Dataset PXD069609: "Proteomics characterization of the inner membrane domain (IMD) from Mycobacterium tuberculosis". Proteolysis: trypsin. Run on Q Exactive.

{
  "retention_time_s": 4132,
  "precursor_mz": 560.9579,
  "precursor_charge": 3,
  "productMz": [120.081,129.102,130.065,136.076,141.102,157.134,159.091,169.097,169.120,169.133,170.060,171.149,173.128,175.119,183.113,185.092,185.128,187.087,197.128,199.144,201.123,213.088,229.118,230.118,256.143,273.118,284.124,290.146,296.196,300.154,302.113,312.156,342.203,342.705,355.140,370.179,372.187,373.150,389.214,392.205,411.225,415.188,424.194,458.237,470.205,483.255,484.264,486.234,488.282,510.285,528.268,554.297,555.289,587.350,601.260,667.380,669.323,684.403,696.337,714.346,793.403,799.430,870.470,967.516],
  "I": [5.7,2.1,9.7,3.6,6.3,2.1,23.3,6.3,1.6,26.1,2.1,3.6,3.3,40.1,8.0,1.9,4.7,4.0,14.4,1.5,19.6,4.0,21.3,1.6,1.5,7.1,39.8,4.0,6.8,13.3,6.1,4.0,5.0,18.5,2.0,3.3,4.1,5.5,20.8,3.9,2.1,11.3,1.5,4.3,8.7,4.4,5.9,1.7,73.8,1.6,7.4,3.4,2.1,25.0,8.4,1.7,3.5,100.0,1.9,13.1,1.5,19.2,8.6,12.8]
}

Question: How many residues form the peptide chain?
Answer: 15 residues long.

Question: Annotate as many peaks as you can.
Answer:
175.119 y1
290.146 y2
389.214 y3
488.282 y4
587.350 y5
684.403 y6
342.705 y6 2+
799.430 y7
870.470 y8
967.516 y9
484.264 y9 2+
229.118 b2
342.203 b3
528.268 b5
714.346 b6
273.118 y2-NH3
372.187 y3-NH3
667.380 y6-NH3
696.337 b6-H2O
201.123 a2
141.102 int. PA-CO
157.134 int. IA-CO
169.097 int. PA
169.133 int. PV-CO
171.149 int. VV-CO
185.092 int. DP-CO
185.128 int. IA
197.128 int. PV
199.144 int. VV
213.088 int. DP
284.124 int. PAD
296.196 int. PVV
300.154 int. DIA
302.113 int. DW
312.156 int. DPV
373.150 int. ADW
411.225 int. DPVV
415.188 int. DIAD
470.205 int. ADWP
486.234 int. IADW
510.285 int. PVVVD
159.091 imm W
230.118 b2 iso1

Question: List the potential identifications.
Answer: LDIADWPADPVVVDR, 0.99